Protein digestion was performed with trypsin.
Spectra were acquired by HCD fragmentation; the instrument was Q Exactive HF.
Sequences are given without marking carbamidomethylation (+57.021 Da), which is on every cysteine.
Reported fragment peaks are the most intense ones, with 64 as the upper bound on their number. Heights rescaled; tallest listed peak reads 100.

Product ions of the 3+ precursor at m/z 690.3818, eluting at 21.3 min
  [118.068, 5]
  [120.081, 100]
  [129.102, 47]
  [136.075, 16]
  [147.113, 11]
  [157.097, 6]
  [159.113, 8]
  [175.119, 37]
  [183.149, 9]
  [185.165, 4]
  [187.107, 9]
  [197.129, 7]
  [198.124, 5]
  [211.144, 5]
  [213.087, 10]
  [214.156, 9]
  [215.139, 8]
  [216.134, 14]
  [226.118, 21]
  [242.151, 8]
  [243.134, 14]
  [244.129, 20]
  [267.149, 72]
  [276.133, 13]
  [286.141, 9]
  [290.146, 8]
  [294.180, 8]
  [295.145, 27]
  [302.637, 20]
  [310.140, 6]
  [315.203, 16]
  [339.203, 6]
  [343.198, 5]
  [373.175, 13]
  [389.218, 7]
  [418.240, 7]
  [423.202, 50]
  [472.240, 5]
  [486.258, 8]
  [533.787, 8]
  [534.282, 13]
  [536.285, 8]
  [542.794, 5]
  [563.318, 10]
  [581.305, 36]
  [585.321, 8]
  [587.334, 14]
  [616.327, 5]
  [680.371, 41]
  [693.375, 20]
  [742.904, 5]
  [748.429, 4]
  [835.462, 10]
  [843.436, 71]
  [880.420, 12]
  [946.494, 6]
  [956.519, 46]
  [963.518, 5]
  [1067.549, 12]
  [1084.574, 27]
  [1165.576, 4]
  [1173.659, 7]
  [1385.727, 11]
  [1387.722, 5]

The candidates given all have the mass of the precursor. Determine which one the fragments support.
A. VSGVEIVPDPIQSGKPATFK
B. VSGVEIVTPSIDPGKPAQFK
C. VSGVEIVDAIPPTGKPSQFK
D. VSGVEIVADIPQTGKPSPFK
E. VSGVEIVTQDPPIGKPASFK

The answer is A.

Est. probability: 99%
Fragment matches:
mz,ion
147.113,y1 +K
294.180,y2 +F
563.318,y5 +PAT
748.429,y7 +GK
835.462,y8 +S
418.240,y8^2+
963.518,y9 +Q
1173.659,y11 +PI
587.334,y11^2+
1385.727,y13 +PD
693.375,y13^2+
742.904,y14^2+ +V
187.107,b2 +VS
244.129,b3 +G
343.198,b4 +V
472.240,b5 +E
585.321,b6 +I
129.102,y1-18
946.494,y9-17
226.118,b3-18
159.113,a2
216.134,a3
315.203,a4
286.141,internal GVE
310.140,internal PDP
339.203,internal PIQ
120.081,immonium F